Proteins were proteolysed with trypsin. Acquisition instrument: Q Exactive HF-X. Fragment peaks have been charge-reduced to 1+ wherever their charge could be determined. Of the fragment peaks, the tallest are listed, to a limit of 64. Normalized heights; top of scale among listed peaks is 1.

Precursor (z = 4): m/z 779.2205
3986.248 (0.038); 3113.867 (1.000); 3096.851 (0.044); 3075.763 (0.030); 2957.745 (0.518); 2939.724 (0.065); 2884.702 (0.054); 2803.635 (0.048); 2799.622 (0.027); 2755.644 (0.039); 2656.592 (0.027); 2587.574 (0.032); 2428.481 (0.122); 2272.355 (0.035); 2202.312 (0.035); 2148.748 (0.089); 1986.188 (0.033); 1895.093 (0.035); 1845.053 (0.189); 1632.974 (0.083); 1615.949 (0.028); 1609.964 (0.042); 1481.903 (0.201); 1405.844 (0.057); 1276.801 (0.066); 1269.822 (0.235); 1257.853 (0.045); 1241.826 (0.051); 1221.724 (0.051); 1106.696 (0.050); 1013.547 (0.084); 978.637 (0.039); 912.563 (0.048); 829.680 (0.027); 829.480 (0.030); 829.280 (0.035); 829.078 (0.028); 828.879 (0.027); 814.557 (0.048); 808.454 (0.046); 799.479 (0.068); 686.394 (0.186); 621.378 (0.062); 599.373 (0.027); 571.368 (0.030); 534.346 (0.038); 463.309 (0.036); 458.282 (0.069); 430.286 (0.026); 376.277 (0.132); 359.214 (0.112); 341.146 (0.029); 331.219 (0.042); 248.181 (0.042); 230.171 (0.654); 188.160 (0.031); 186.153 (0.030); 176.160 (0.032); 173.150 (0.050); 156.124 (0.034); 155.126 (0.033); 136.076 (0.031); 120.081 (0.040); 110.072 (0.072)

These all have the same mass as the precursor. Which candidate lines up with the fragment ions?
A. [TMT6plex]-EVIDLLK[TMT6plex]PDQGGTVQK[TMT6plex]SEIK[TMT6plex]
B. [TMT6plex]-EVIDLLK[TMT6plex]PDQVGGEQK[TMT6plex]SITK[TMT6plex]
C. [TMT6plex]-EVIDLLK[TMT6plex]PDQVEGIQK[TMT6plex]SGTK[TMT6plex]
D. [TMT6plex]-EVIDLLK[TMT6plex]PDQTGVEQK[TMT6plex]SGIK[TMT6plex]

C fits best.

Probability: 0.99
Marked peaks: 376.28 [y1] | 534.35 [y3] | 621.38 [y4] | 978.64 [y5] | 1106.70 [y6] | 1276.80 [y8] | 1405.84 [y9] | 1632.97 [y11] | 1845.05 [y13] | 2202.31 [y14] | 2428.48 [y16] | 2656.59 [y18] | 2755.64 [y19] | 359.21 [b1] | 458.28 [b2] | 571.37 [b3] | 686.39 [b4] | 799.48 [b5] | 912.56 [b6] | 1269.82 [b7] | 1481.90 [b9] | 1609.96 [b10] | 1895.09 [b13] | 1615.95 [y11-NH3] | 331.22 [a1] | 430.29 [a2] | 1241.83 [a7] | 3113.87 [prec] | 341.15 [int(PDQ)] | 230.17 [whole tag]